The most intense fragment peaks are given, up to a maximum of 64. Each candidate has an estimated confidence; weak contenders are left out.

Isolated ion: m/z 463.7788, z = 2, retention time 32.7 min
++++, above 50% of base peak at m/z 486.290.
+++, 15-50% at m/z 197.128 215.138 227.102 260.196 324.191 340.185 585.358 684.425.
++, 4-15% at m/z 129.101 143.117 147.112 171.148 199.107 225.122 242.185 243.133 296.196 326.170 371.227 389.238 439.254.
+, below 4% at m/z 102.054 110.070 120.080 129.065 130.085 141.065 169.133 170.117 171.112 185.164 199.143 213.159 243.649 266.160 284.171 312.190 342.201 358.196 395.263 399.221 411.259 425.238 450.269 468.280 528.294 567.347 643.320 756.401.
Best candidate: ELVVPEIK [very strong]
Modifications: none | Monoisotopic mass: 925.5484 Da | Backbone bonds with an ion: 6 of 7 | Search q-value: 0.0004 | Protein match: Response regulator receiver protein (Fjoh_2906, A5FFU4) | Protein's organism: Flavobacterium johnsoniae
Peak annotations:
| m/z | ion |
|---|---|
| 102.05 | a1+ |
| 129.10 | y1-H2O+ |
| 130.09 | y1-NH3+ |
| 147.11 | y1+ |
| 169.13 | internal VP-CO |
| 171.15 | internal VV-CO |
| 185.16 | internal LV-CO |
| 197.13 | internal VP |
| 199.11 | internal PE-CO |
| 199.14 | internal VV |
| 213.16 | internal LV |
| 215.14 | a2+ |
| 225.12 | b2-H2O+ |
| 227.10 | internal PE |
| 242.19 | y2-H2O+ |
| 243.13 | b2+ |
| 243.65 | y4++ |
| 260.20 | y2+ |
| 296.20 | internal VVP |
| 324.19 | b3-H2O+ |
| 326.17 | internal VPE |
| 340.19 | internal PEI |
| 342.20 | b3+ |
| 371.23 | y3-H2O+ |
| 389.24 | y3+ |
| 425.24 | internal VVPE |
| 439.25 | internal VPEI |
| 468.28 | y4-H2O+ |
| 486.29 | y4+ |
| 567.35 | y5-H2O+ |
| 585.36 | y5+ |
| 684.43 | y6+ |
Likely co-fragmented peptide: GILDLMHK, charge 2, m/z 463.76; its peaks: b2+ 171.11, y2+ 284.17, b4+ 399.22, y4+ 528.29, y5+ 643.32, y6+ 756.40

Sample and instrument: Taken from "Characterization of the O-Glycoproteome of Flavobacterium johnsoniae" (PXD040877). The sample under study is from Flavobacterium johnsoniae UW101. Conditions of this sample: strain: UW101; material: soluble fraction; extract: SDS-PAGE gel bands, trypsin digest. Proteolysis was carried out with trypsin. Mass spectrometer: Orbitrap Fusion Lumos.